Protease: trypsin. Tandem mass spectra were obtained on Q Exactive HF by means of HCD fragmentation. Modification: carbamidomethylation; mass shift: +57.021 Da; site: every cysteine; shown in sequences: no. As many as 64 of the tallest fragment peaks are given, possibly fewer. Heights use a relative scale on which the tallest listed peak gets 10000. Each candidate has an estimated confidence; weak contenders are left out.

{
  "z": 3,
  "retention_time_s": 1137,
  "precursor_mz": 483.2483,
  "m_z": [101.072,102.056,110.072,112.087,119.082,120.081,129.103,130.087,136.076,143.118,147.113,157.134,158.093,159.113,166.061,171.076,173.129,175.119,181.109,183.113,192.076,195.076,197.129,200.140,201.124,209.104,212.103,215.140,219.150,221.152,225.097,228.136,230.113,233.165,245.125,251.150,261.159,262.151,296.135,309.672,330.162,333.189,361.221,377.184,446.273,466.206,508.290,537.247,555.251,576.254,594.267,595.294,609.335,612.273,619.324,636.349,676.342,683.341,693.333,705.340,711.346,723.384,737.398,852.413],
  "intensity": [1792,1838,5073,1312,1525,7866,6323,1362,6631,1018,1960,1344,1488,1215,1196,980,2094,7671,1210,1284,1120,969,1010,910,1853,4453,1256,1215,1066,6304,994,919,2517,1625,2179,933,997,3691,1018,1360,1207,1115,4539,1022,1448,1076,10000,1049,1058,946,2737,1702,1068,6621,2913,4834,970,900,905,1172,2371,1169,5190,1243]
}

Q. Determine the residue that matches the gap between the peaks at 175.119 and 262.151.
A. The step is 87.032; serine (S) has residue mass 87.032 and matches it.

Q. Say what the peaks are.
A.
- 175.119: y1 +R
- 262.151: y2 +S
- 361.221: y3 +V
- 508.290: y4 +F
- 636.349: y5 +Q
- 737.398: y6 +T
- 209.104: b2 +AH
- 296.135: b3 +S
- 555.251: b6 +STA
- 612.273: b7 +G
- 711.346: b8 +V
- 158.093: y1-NH3
- 245.125: y2-NH3
- 619.324: y5-NH3
- 309.672: y5-H2O^2
- 466.206: b5-H2O
- 537.247: b6-H2O
- 594.267: b7-H2O
- 693.333: b8-H2O
- 181.109: a2
- 173.129: internal VT-CO
- 183.113: internal VT-H2O
- 201.124: internal VT
- 212.103: internal TQ-H2O
- 225.097: internal HS
- 228.136: internal AGV
- 230.113: internal TQ
- 377.184: internal TQF
- 101.072: immonium Q
- 110.072: immonium H
- 112.087: immonium R-NH3
- 120.081: immonium F

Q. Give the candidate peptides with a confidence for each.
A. AHSSTAGVTQFVSR
Estimated probability: 99%

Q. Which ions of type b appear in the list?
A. b2, b3, b6, b7 and b8.